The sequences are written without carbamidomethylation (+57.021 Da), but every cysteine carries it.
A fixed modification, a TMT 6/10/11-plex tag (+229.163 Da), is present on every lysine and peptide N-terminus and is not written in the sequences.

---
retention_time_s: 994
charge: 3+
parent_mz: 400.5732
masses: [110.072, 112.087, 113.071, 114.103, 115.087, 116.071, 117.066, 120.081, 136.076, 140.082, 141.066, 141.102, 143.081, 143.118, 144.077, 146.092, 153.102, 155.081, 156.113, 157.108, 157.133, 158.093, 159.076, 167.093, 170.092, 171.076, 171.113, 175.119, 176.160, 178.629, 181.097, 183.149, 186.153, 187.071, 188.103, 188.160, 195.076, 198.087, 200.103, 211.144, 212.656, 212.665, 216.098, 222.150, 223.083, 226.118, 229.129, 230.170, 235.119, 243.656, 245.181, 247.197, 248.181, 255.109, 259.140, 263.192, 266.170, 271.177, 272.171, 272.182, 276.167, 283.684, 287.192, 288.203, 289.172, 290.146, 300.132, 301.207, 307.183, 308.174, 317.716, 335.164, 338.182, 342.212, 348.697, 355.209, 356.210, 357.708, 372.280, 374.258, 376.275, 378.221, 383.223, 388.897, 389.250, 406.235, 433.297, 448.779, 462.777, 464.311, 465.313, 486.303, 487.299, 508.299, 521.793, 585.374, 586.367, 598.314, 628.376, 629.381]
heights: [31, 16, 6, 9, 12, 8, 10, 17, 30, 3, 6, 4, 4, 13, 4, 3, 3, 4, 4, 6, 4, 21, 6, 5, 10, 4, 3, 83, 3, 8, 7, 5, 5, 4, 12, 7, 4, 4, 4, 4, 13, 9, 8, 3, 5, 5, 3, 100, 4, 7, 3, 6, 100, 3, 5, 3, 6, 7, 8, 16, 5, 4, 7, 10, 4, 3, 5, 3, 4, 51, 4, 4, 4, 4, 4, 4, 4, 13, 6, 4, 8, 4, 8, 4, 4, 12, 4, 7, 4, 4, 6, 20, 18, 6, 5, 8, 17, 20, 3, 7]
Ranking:
- GRGDVPLTR - very high, 99%
Elemental formula: C48[13C]4H91N16[15N]O15
Bond coverage: 7 of 8
Precursor neutral mass: 1198.698 Da
Order taken from the database: G3-D4
Ions assigned: 175.12 (y1+), 276.17 (y2+), 389.25 (y3+), 486.30 (y4+), 243.66 (y4++), 585.37 (y5+), 287.19 (b1+), 222.15 (b2++), 308.17 (b4++), 357.71 (b5++), 406.24 (b6++), 462.78 (b7++), 157.11 (y1-H2O+), 158.09 (y1-NH3+), 259.14 (y2-NH3+), 598.31 (b4-NH3+), 112.09 (Imm-R-NH3), 230.17 (tag ion)

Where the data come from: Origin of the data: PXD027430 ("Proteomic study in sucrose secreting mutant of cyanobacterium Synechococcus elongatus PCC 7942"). The biological material was derived from Synechococcus elongatus PCC 7942 = FACHB-805. The sample: strain: PCC 7942. Enzyme: trypsin. Source instrument: Q Exactive HF.